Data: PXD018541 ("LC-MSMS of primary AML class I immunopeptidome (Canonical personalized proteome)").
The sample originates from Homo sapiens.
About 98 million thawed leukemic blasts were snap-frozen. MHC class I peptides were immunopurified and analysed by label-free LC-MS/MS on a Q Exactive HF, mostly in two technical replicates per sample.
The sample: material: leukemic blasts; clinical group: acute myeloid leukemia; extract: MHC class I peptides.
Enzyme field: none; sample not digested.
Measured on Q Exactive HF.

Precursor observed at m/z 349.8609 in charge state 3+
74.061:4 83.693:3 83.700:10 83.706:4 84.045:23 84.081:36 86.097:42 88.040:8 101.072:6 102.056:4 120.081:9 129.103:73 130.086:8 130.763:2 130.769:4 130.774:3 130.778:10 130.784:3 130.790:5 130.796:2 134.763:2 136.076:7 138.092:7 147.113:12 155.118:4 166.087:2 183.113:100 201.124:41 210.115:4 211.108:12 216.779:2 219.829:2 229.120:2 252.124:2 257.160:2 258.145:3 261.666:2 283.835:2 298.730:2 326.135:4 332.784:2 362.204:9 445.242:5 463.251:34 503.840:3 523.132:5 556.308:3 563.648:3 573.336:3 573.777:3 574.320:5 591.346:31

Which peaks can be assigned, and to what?
147.113 y1 +K, 74.061 y1²⁺, 138.092 y2²⁺ +Q, 362.204 y3 +S, 463.251 y4 +T, 591.346 y5 +K, 229.120 b2 +EV, 129.103 y1-H2O, 130.086 y1-NH3, 257.160 y2-H2O, 258.145 y2-NH3, 445.242 y4-H2O, 573.336 y5-H2O, 574.320 y5-NH3, 211.108 b2-H2O, 326.135 b3-H2O, 102.056 a1, 201.124 a2, 84.045 imm E-H2O, 84.081 imm K-NH3, 86.097 imm L/I, 88.040 imm D, 101.072 imm Q

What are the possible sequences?
  EVDIKTSQK (confidence 99%)

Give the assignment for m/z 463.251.
m/z 463.251 represents y4, namely the last 4 residues (TSQK), charge 1+.

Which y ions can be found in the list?
y1, y2, y3, y4 and y5.

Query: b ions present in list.
b2.

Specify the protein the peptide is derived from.
Mitotic deacetylase-associated SANT domain protein (MIDEAS, Q6PJG2), residues 904 to 912.